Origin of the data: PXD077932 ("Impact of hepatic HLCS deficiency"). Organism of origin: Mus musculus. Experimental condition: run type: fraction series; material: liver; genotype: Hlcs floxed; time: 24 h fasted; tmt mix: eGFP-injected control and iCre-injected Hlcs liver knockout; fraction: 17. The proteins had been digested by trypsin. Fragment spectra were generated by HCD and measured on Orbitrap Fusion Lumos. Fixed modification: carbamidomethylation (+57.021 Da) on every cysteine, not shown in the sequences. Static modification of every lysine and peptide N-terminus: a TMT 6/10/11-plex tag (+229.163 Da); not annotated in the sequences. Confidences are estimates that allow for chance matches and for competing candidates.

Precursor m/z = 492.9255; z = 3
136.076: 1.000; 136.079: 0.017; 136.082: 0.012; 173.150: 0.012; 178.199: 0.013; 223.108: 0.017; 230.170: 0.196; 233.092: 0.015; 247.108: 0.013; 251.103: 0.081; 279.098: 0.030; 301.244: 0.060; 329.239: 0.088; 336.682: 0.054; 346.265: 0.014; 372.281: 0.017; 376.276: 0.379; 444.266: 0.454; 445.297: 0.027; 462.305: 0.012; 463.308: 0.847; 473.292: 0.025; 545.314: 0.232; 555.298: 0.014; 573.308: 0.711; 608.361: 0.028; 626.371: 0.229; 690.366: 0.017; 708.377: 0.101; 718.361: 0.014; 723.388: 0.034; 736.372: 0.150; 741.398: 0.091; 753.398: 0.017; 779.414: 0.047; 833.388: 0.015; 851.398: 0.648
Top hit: VDEYDYSK - near certain, 99%
Formula: C61[13C]8H103N11[15N]2O22; Bonds covered: 7 of 7; Taxon: Mus musculus; Precursor neutral mass: 1475.755 Da
Ions assigned:
* 376.28 = y1
* 463.31 = y2
* 626.37 = y3
* 741.40 = y4
* 329.24 = b1
* 444.27 = b2
* 573.31 = b3
* 736.37 = b4
* 851.40 = b5
* 445.30 = y2-H2O
* 608.36 = y3-H2O
* 723.39 = y4-H2O
* 555.30 = b3-H2O
* 718.36 = b4-H2O
* 833.39 = b5-H2O
* 301.24 = a1
* 545.31 = a3
* 708.38 = a4
* 223.11 = internal-YS-CO
* 233.09 = internal-YS-H2O
* 251.10 = internal-YS
* 279.10 = internal-YD
* 136.08 = immonium Y
* 230.17 = whole tag